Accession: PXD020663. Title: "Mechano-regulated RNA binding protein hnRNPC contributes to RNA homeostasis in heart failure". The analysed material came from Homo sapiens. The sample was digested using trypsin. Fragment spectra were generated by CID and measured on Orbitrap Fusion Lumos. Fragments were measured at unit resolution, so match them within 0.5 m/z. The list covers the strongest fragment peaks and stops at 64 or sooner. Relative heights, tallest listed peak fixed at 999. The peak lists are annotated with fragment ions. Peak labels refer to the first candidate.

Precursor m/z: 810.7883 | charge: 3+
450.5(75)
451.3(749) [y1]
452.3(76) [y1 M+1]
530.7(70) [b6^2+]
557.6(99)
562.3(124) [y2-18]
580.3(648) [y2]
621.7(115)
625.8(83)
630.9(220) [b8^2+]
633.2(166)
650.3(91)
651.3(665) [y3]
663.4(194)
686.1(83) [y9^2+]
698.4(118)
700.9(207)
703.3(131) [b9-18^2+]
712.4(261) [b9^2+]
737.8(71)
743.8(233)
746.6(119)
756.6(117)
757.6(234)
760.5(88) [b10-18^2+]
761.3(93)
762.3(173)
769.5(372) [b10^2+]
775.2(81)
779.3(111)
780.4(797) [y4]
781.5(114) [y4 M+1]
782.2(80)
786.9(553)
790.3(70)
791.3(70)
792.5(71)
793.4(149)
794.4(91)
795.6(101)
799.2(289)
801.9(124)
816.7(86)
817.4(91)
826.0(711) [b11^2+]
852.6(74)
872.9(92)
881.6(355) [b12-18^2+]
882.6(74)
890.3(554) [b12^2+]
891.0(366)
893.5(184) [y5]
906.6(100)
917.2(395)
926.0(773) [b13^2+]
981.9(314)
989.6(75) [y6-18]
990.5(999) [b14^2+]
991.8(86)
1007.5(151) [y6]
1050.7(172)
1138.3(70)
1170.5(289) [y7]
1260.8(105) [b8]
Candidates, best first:
1. AK[+304.2071]ELWQSIYNLEAEK[+304.2071] - 98%
Modifications: a TMTpro tag on K2 and a TMTpro tag on K15
Precursor mass error: -0.9 ppm
Share of listed intensity explained: 59%
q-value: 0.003
Measured neutral mass: 2429.343 Da